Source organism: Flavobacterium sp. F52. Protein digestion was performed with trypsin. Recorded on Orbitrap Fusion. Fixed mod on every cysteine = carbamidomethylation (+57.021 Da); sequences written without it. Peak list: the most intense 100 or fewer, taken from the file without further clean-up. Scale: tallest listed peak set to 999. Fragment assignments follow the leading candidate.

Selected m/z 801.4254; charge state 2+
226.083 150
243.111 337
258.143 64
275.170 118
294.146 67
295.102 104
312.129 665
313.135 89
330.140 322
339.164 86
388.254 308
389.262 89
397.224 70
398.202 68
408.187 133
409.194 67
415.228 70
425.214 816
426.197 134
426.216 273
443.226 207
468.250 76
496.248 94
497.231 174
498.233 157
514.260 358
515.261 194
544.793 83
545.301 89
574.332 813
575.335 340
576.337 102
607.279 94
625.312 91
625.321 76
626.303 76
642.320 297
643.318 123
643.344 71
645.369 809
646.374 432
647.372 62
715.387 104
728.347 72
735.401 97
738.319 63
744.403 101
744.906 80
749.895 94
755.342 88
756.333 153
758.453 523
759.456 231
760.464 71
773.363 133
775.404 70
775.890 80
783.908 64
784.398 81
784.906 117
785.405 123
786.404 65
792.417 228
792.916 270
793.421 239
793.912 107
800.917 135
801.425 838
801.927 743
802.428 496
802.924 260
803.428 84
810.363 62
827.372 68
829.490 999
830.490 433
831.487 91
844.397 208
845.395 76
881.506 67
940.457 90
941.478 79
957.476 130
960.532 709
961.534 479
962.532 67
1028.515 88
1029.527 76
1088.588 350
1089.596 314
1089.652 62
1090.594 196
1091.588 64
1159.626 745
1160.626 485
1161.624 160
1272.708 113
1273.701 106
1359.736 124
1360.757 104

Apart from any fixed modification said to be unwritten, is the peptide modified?
No, nothing to report.

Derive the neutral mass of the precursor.
In daltons, 1600.836, from (m/z − 1.00728) × 2.

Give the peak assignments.
275.170: y2 +QK
388.254: y3 +L
574.332: y4 +W
645.369: y5 +A
758.453: y6 +L
829.490: y7 +A
960.532: y8 +M
1088.588: y9 +Q
544.793: y9^2
1159.626: y10 +A
1272.708: y11 +L
1359.736: y12 +S
744.403: y13^2 +Q
243.111: b2 +NQ
330.140: b3 +S
443.226: b4 +L
514.260: b5 +A
642.320: b6 +Q
773.363: b7 +M
844.397: b8 +A
957.476: b9 +L
1028.515: b10 +A
258.143: y2-NH3
735.401: y13-H2O^2
226.083: b2-NH3
312.129: b3-H2O
425.214: b4-H2O
426.197: b4-NH3
496.248: b5-H2O
497.231: b5-NH3
755.342: b7-H2O
756.333: b7-NH3
827.372: b8-NH3
940.457: b9-NH3
415.228: a4
792.417: precursor-H2O^2
792.916: precursor-NH3^2
801.425: precursor^2
313.135: b3-H2O iso1
426.216: b4-H2O iso1
515.261: b5 iso1
575.335: y4 iso1
576.337: y4 iso2
643.318: b6 iso1
646.374: y5 iso1
647.372: y5 iso2
744.906: y13^2 iso1
759.456: y6 iso1
760.464: y6 iso2
793.421: precursor-NH3^2 iso1
801.927: precursor^2 iso1
802.428: precursor^2 iso2
802.924: precursor^2 iso3
830.490: y7 iso1
831.487: y7 iso2
845.395: b8 iso1
961.534: y8 iso1
962.532: y8 iso2
1029.527: b10 iso1
1089.596: y9 iso1
1090.594: y9 iso2
1091.588: y9 iso3
1160.626: y10 iso1
1161.624: y10 iso2
1273.701: y11 iso1

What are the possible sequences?
NQSLAQMALAWLQK
Estimated confidence: 99%

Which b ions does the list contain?
b2, b3, b4, b5, b6, b7, b8, b9 and b10.